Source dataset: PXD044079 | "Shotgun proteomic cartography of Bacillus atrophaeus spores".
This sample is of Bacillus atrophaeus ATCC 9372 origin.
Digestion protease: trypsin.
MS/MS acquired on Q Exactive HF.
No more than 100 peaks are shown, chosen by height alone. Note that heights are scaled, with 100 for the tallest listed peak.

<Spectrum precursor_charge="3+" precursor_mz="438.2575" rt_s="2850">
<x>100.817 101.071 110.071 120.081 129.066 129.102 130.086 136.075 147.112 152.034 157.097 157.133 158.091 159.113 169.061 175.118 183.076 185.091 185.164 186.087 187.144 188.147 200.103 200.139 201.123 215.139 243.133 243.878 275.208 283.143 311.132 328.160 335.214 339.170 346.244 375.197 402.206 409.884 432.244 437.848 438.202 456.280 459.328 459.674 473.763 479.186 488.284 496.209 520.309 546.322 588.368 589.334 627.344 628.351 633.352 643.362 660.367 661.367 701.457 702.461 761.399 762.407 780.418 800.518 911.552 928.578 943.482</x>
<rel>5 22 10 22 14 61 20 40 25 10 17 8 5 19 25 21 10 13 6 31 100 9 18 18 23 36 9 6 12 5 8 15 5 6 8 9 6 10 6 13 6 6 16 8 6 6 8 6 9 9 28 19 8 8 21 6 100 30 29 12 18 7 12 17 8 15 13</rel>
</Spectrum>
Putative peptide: GQAQQVIELAKK [99%]
Molecular formula: C57H101N17O18; Precursor mass error: -0.3 ppm; Matched intensity: 32%; Bond coverage: 9 of 11; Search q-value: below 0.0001; Source protein: 23S rRNA methyltransferase (BATR1942_19090, A0ABM5M3K7); Organism: Bacillus atrophaeus; Measured neutral mass: 1311.751 Da
Assignments: Q immonium (101.071); y1-18 (129.102); y1-17 (130.086); y1 (147.112); a2 (158.091); b2-17 (169.061); b2 (186.087); y2 (275.208); internal-QAQ (328.160); y3 (346.244); y8-17^2 (456.280); y4 (459.328); b5-17 (496.209); y9-17^2 (520.309); y5 (588.368); y6 (701.457); y6 isotope (702.461); y7 (800.518); y8-17 (911.552); y8 (928.578)
Looks chimeric with: SPSVYFSGKVDK [z=3] - b2 (185.091); y5 (546.322); y6 (633.352); y7 (780.418); y8 (943.482)